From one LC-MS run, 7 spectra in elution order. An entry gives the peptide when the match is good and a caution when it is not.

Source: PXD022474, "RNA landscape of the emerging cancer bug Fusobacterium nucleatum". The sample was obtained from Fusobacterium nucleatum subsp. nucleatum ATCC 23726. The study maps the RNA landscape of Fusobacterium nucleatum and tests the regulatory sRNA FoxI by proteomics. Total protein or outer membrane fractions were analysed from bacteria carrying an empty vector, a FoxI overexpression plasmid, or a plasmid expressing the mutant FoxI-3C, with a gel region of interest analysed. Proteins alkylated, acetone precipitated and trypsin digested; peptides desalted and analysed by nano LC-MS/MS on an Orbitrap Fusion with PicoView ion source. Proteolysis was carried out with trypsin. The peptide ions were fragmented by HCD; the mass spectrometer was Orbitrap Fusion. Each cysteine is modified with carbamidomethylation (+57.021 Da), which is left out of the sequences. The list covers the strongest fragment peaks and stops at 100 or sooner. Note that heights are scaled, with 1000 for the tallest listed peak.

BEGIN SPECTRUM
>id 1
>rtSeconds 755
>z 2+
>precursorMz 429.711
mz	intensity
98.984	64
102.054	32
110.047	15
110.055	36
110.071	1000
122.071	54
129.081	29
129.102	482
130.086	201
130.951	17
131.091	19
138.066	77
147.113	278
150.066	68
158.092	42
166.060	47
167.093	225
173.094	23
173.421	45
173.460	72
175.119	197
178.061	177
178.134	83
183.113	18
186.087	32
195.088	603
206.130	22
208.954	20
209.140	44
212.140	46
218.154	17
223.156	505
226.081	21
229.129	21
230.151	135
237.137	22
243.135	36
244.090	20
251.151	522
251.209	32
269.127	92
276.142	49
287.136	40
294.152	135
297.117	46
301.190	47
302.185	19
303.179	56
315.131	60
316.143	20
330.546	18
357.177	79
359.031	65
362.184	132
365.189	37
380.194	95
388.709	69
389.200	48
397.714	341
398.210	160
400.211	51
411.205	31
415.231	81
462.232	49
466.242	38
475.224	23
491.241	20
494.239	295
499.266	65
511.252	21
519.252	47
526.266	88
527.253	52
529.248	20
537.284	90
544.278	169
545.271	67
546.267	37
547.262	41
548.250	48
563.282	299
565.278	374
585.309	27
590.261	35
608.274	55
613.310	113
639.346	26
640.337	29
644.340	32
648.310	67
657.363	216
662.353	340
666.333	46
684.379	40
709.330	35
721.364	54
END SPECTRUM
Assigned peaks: y1 +K (147.11), y2 +M[Oxidation] (294.15), y3 +A (365.19), y5 +EN (608.27), y6 +L (721.36), b2 +HL (251.15), b3 +E (380.19), b4 +N (494.24), b5 +A (565.28), y1-H2O (129.10), y1-NH3 (130.09), y2-CH4SO (230.15), y2-H2O (276.14), y3-CH4SO (301.19), y4-CH4SO (415.23), y5-CH4SO (544.28), y5-H2O (590.26), y6-CH4SO (657.36), b3-H2O (362.18), b5-H2O (547.26), b5-NH3 (548.25), a2 (223.16), a4 (466.24), a5 (537.28), precursor-CH4SO^2 (397.71), int(ENA) (315.13), int(LEN) (357.18), imm. E (102.05), imm. H (110.07), y1-NH3 13C (131.09)
Matches:
#1 HLENAM[Oxidation]K: very strong, 99%

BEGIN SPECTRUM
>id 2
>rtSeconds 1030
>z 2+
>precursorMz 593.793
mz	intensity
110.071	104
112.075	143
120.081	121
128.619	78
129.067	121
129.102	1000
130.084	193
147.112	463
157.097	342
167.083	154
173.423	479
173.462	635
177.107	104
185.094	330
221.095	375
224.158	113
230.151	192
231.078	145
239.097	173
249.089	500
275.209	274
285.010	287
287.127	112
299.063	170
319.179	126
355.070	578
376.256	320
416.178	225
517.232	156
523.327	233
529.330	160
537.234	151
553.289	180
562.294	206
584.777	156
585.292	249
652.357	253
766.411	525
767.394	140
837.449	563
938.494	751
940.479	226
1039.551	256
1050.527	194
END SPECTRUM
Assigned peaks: y1 +K (147.11), y2 +K (275.21), y3 +T (376.26), y4 +F (523.33), y5 +E (652.36), y6 +N (766.41), y7 +A (837.45), y8 +T (938.49), y9 +T (1039.55), b2 +M[Oxidation]T (249.09), y1-H2O (129.10), y1-NH3 (130.08), b2-CH4SO (185.09), b2-H2O (231.08), a2 (221.10), precursor-H2O^2 (584.78), int(TK) (230.15), int(TANE) (416.18), imm. F (120.08)
Matches:
#1 M[Oxidation]TTANEFTKK: very strong, 99%

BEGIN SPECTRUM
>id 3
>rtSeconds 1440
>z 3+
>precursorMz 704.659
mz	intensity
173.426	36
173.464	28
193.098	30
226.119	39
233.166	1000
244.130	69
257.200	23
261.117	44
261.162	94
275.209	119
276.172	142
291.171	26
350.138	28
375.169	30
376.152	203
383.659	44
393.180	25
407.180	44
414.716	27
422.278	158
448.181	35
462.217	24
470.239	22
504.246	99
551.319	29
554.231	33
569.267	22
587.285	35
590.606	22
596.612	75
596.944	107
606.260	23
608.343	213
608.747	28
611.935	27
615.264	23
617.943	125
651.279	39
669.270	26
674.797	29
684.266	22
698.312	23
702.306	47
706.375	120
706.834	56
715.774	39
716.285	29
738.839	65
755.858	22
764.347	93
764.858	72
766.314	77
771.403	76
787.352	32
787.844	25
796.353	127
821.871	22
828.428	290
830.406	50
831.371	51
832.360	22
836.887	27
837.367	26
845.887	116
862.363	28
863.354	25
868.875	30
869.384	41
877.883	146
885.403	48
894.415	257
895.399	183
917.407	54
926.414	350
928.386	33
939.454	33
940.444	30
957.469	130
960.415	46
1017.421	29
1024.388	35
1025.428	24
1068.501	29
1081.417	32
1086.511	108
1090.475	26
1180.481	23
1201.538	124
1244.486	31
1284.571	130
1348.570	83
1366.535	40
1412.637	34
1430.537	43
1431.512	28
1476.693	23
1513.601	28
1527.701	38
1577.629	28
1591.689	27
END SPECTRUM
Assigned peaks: y2 +KK (275.21), y3 +F (422.28), y4 +E (551.32), y5 +G (608.34), y6 +Y (771.40), y7 +G (828.43), y7^2 (414.72), y8 +E (957.47), y9 +E (1086.51), y10 +D (1201.54), y11 +M[Oxidation] (1348.57), y11^2 (674.80), y12^2 +K (738.84), y13 +D (1591.69), y13^2 (796.35), y14^2 +Y (877.88), y15^2 +P (926.41), y15^3 (617.94), b2 +FI (261.16), y8-H2O (939.45), y8-NH3 (940.44), y9-H2O (1068.50), y11-CH4SO (1284.57), y13-CH4SO (1527.70), y13-H2O^2 (787.35), y13-NH3^2 (787.84), y14-CH4SO^2 (845.89), y14-H2O^2 (868.88), y15-H2O^2 (917.41), b7-NH3 (894.42), a2 (233.17), int(DK) (244.13), int(FK) (276.17), int(EGY) (350.14), int(PYD) (376.15), int(PYDK) (504.25), int(YDKM[Oxidation]) (554.23), int(PYDKM[Oxidation]) (651.28), int(PYDKM[Oxidation]D) (766.31), y14-H2O^2 13C (869.38)
Matches:
#1 FIPYDKM[Oxidation]DEEGYGEFKK: very strong, 99%

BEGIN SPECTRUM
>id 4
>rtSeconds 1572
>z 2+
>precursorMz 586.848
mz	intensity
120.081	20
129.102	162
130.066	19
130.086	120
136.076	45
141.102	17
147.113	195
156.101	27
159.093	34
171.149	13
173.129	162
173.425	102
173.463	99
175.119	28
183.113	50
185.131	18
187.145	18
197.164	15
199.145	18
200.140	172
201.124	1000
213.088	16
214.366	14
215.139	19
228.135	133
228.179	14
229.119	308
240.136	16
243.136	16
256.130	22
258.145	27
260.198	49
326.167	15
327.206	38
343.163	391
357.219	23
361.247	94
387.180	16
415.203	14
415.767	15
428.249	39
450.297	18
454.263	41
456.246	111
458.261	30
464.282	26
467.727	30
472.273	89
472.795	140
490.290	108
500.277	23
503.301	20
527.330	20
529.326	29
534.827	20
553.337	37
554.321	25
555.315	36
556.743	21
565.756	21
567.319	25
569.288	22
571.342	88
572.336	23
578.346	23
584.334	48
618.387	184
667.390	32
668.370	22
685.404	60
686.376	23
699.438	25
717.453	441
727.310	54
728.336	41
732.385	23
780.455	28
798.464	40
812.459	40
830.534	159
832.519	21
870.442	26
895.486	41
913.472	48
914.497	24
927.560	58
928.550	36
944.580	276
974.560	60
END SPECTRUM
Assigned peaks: y1 +K (147.11), y2 +I (260.20), y3 +T (361.25), y4 +E (490.29), y5 +K (618.39), y6 +V (717.45), y7 +I (830.53), y7^2 (415.77), y8 +N (944.58), y8^2 (472.80), b2 +DI (229.12), b3 +N (343.16), b4 +I (456.25), b5 +V (555.32), b7 +KE (812.46), y1-H2O (129.10), y1-NH3 (130.09), y4-H2O (472.27), y6-H2O (699.44), y8-NH3 (927.56), y8-NH3^2 (464.28), b8-H2O (895.49), a2 (201.12), a4 (428.25), int(TI-CO) (187.15), int(IN-CO) (200.14), int(TI) (215.14), int(IN) (228.14), int(KE-H2O) (240.14), int(KE) (258.15), int(NIV) (327.21), int(VKET) (458.26)
Matches:
#1 DINIVKETIK: very strong, 99%

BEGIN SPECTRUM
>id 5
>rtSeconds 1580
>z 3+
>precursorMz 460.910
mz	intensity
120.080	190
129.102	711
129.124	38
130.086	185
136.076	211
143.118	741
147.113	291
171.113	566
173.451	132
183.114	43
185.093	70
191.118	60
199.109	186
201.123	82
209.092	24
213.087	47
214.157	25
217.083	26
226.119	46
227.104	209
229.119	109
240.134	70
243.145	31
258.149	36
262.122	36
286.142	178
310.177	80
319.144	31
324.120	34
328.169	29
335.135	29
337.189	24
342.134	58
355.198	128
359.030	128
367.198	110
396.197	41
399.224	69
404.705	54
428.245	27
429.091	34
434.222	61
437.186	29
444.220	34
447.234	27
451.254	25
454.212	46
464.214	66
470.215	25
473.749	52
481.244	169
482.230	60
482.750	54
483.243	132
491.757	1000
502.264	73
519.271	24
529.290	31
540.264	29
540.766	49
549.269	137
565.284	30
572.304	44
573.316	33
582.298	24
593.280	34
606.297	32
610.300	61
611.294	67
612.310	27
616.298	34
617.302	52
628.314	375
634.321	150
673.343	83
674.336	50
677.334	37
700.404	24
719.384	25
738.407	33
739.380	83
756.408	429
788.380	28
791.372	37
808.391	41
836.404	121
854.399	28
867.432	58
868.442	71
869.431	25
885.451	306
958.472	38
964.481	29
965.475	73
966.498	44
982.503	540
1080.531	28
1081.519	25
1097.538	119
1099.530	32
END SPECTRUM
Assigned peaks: y1 +K (147.11), y2 +Y (310.18), y3 +G (367.20), y4 +N (481.24), y5 +F (628.31), y6 +K (756.41), y7 +E (885.45), y8 +P (982.50), y8^2 (491.76), y9 +D (1097.54), y9^2 (549.27), y11^2 +GL (634.32), b2 +LG (171.11), b4 +LD (399.22), y1-H2O (129.10), y1-NH3 (130.09), y4-NH3 (464.21), y6-NH3 (739.38), y7-H2O (867.43), y7-H2O^2 (434.22), y8-H2O (964.48), y8-NH3 (965.48), y8-H2O^2 (482.75), y8-NH3^2 (483.24), y9-H2O^2 (540.26), a2 (143.12), int(DP-CO) (185.09), int(PE-CO) (199.11), int(LD-CO) (201.12), int(PE-H2O) (209.09), int(DP) (213.09), int(PE) (227.10), int(LD) (229.12), int(FN) (262.12), int(GLD) (286.14), int(FNG) (319.14), int(DPE-H2O) (324.12), int(NGY) (335.14), int(PEK-H2O) (337.19), int(DPE) (342.13), int(PEK) (355.20), int(KFNG) (447.23), imm. F (120.08), imm. Y (136.08)
Matches:
#1 LGLDPEKFNGYK: very strong, 99%

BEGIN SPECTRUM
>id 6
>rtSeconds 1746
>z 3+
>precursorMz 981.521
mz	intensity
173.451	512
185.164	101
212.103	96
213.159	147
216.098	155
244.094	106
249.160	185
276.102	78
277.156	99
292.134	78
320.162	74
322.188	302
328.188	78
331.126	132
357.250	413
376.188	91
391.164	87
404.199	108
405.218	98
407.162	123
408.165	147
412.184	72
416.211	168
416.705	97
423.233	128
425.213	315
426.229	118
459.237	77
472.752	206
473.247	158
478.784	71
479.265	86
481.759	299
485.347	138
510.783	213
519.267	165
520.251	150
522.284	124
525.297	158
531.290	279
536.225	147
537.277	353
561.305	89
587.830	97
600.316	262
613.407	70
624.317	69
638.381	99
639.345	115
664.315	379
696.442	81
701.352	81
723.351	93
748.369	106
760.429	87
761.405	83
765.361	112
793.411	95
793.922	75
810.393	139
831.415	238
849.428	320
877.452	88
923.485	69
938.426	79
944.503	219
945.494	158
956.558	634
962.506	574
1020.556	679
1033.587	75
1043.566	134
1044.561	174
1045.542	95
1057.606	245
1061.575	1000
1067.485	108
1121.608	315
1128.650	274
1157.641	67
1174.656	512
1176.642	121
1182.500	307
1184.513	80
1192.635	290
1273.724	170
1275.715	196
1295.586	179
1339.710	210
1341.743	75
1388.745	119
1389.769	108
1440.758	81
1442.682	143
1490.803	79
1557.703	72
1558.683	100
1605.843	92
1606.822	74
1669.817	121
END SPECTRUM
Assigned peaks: y3 +PLK (357.25), y4 +K (485.35), y5 +Q (613.41), y6 +M[Oxidation] (760.43), y7 +Y (923.49), y8 +P (1020.56), y8^2 (510.78), y9 +T (1121.61), y9^2 (561.31), y10 +A (1192.64), y11 +F (1339.71), y12 +T (1440.76), y14 +DN (1669.82), b3 +IAH (322.19), b4 +T (423.23), b5 +N (537.28), b7 +PN (748.37), b8 +T (849.43), b8^2 (425.21), b9 +L (962.51), b9^2 (481.76), b10 +V (1061.58), b10^2 (531.29), b11 +I (1174.66), b11^2 (587.83), b12 +V (1273.72), b13 +D (1388.75), y6-CH4SO (696.44), y8-CH4SO (956.56), y8-CH4SO^2 (478.78), y9-CH4SO (1057.61), y11-CH4SO (1275.72), y13-CH4SO (1490.80), b4-H2O (405.22), b5-H2O (519.27), b5-NH3 (520.25), b8-H2O (831.42), b8-H2O^2 (416.21), b8-NH3^2 (416.71), b9-H2O (944.50), b9-NH3 (945.49), b9-H2O^2 (472.75), b9-NH3^2 (473.25), b10-H2O (1043.57), b10-NH3 (1044.56), b10-H2O^2 (522.28), b11-NH3 (1157.64), b15-H2O^2 (793.41), b15-NH3^2 (793.92), a10 (1033.59), int(LV-CO) (185.16), int(NP) (212.10), int(LV) (213.16), int(TN) (216.10), int(M[Oxidation]Q) (276.10), int(TFA) (320.16), int(IVD) (328.19), int(DNT) (331.13), int(M[Oxidation]QK) (404.20), int(PYM[Oxidation]QK) (664.32)
Matches:
#1 IAHTNPNTLVIVDNTFATPYM[Oxidation]QKPLK: weak, 50%
#2 LAHTNPNTLVIVDNTFATPYM[Oxidation]QKPLK: weak, 50%
I/L variants: identical fragment masses.

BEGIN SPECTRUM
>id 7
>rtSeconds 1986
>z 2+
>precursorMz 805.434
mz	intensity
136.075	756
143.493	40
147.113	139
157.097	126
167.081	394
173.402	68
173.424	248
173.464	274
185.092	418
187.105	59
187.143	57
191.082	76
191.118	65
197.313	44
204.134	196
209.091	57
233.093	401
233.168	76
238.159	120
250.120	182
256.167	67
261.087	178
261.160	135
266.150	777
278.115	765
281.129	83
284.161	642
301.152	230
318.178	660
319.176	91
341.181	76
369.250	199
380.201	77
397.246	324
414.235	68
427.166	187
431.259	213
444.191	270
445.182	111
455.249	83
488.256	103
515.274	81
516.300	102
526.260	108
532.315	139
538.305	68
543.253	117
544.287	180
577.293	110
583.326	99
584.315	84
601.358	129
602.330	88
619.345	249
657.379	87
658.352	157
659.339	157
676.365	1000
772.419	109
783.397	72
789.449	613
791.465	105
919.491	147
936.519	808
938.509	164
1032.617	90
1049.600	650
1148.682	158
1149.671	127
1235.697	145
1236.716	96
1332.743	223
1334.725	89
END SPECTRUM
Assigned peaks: y1 +K (147.11), y2 +G (204.13), y3 +N (318.18), y4 +I (431.26), y5 +T (532.32), y6 +S (619.35), y7 +G (676.37), y8 +L (789.45), y9 +F (936.52), y10 +I (1049.60), y11 +V (1148.68), y12 +S (1235.70), y13 +P (1332.74), b2 +YN (278.12), y2-NH3 (187.11), y3-NH3 (301.15), y4-NH3 (414.24), y5-NH3 (515.27), y7-H2O (658.35), y7-NH3 (659.34), y8-NH3 (772.42), y9-NH3 (919.49), y10-H2O^2 (516.30), b2-NH3 (261.09), b4-H2O (444.19), b5-H2O (543.25), a2 (250.12), int(PS-CO) (157.10), int(PS-H2O) (167.08), int(PS) (185.09), int(IF) (261.16), int(PSV-H2O) (266.15), int(PSV) (284.16), int(PSVI) (397.25), imm. Y (136.08)
Matches:
#1 YNPSVIFLGSTINGK: strong, 85%
#2 YNPSVIFLGSTLNGK: very weak, 15%
I/L variants: identical fragment masses.